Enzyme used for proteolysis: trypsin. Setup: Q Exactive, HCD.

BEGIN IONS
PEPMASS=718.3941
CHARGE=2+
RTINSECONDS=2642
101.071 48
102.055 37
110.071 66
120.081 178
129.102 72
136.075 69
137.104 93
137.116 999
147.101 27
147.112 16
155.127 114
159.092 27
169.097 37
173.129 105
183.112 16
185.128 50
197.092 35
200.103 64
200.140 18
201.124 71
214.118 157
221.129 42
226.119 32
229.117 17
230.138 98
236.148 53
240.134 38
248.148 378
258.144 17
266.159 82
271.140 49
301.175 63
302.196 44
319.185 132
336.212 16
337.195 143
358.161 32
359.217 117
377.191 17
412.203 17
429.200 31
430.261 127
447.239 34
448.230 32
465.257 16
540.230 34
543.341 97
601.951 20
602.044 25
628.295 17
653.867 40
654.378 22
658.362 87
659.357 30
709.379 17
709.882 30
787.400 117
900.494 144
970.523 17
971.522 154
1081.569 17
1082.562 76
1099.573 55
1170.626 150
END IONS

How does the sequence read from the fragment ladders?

Precursor at m/z 718.3941 and 2+, hence neutral mass 1434.774 Da.

y series, read from the C-terminus, beginning at water plus a proton (19.018):
y1 155.127: +136.109 = K(+8.01)
y2 302.196: +147.069 = F
y3 359.217: +57.021 = G
y4 430.261: +71.044 = A
y5 543.341: +113.080 = L/I
y6 658.362: +115.021 = D
y7 787.400: +129.038 = E
y8 900.494: +113.094 = L/I
y9 971.522: +71.028 = A
y10 1099.573: +128.051 = Q
y11 1170.626: +71.053 = A
Delta (MH+ - last y): 265.15 = a mass that would fit H + K

b series, read from the N-terminus, starting from a proton (1.007):
b2 266.159: +265.152 = a mass that would fit H + K
b3 337.195: +71.036 = A
b4 465.257: +128.062 = Q

Combined: <gap 265.152>AQALEDLAGFK[Label:13C(6)15N(2)]. These steps give only the mass of each gap. Leu and Ile weigh the same, so both are written L.

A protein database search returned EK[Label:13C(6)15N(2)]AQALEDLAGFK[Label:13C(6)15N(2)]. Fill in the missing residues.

EK[Label:13C(6)15N(2)] weighs 265.152, for the gap of 265.152.
Whole peptide: calculated 1434.769 Da, measured 1434.774.

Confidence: 0.99
Identified fragments: y1 at 155.127, y2 at 302.196, y3 at 359.217, y4 at 430.261, y5 at 543.341, y6 at 658.362, y7 at 787.400, y8 at 900.494, y9 at 971.522, y10 at 1099.573, y11 at 1170.626, y12(2+) at 653.867, b2 at 266.159, b3 at 337.195, b4 at 465.257, y1-H2O at 137.116, y10-H2O at 1081.569, y10-NH3 at 1082.562, b2-H2O at 248.148, b3-H2O at 319.185, b4-H2O at 447.239, b4-NH3 at 448.230, a1 at 102.055, precursor-H2O(2+) at 709.379, precursor-NH3(2+) at 709.882, int AL at 185.128, int AQ at 200.103, int DL-CO at 201.124, int DL at 229.117, int AQA at 271.140, int K[Label:13C(6)15N(2)]AQ at 336.212, int LED at 358.161, int ALED at 429.200, immonium Q at 101.071, immonium F at 120.081